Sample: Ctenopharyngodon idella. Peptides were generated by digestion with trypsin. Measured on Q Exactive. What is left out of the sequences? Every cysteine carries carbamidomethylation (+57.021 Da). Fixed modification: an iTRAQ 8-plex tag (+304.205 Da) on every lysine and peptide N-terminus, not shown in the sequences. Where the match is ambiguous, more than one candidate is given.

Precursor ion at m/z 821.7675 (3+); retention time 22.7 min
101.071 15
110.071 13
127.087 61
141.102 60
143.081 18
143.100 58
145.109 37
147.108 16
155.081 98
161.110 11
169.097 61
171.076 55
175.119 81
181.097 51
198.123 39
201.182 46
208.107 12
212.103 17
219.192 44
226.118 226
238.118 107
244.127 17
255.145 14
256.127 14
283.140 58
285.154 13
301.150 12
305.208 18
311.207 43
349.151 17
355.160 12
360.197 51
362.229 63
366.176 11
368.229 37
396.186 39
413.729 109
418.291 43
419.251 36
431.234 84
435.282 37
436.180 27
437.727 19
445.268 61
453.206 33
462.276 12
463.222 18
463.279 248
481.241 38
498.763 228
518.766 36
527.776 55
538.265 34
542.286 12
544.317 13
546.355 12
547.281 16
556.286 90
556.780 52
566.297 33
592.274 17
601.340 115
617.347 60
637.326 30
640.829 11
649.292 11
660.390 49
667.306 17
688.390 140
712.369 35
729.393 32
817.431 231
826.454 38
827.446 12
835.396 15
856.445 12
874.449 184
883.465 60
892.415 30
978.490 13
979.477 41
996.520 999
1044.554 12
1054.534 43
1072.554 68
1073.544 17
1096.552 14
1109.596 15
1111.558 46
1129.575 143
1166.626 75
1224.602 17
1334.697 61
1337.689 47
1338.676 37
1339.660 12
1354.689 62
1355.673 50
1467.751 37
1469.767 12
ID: GTPGAEGPTGPAGIP[Oxidation]GPQGIAGQR (0.90)
Modified residues: oxidation on P15
Formula: C98[13C]7H171N32[15N]O35
Cleavages seen: 19 of 23
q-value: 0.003
Protein: Collagen type I alpha 1 (COLlA1, E2GK07)
Location: 920-943
Taxon: Ctenopharyngodon idella
Observed mass: 2462.281 Da
Residues whose order the peaks leave open: P3-G4, P8-T9, P11-A12, G22-Q23
Ions assigned:
* 175.119 = y1 +R
* 360.197 = y3 +GQ
* 431.234 = y4 +A
* 544.317 = y5 +I
* 601.340 = y6 +G
* 729.393 = y7 +Q
* 826.454 = y8 +P
* 413.729 = y8²⁺
* 883.465 = y9 +G
* 996.520 = y10 +P[Oxidation]
* 498.763 = y10²⁺
* 1109.596 = y11 +I
* 1166.626 = y12 +G
* 1334.697 = y14 +PA
* 362.229 = b1 +G
* 463.279 = b2 +T
* 617.347 = b4 +PG
* 688.390 = b5 +A
* 817.431 = b6 +E
* 874.449 = b7 +G
* 1072.554 = b9 +PT
* 1129.575 = b10 +G
* 1354.689 = b13 +PAG
* 1467.751 = b14 +I
* 712.369 = y7-NH3
* 979.477 = y10-NH3
* 445.268 = b2-H2O
* 856.445 = b7-H2O
* 1054.534 = b9-H2O
* 1111.558 = b10-H2O
* 435.282 = a2
* 1044.554 = a9
* 127.087 = int PG-CO
* 141.102 = int PA-CO
* 143.081 = int P[Oxidation]G-CO
* 155.081 = int PG
* 169.097 = int PA
* 171.076 = int P[Oxidation]G
* 198.123 = int PQ-CO
* 226.118 = int PQ
* 238.118 = int TPG-H2O
* 256.127 = int TPG
* 283.140 = int GPQ
* 355.160 = int PGAE
* 396.186 = int P[Oxidation]GPQ
* 453.206 = int P[Oxidation]GPQG
* 481.241 = int PTGPAG
* 101.071 = Imm-Q
* 305.208 = cleaved tag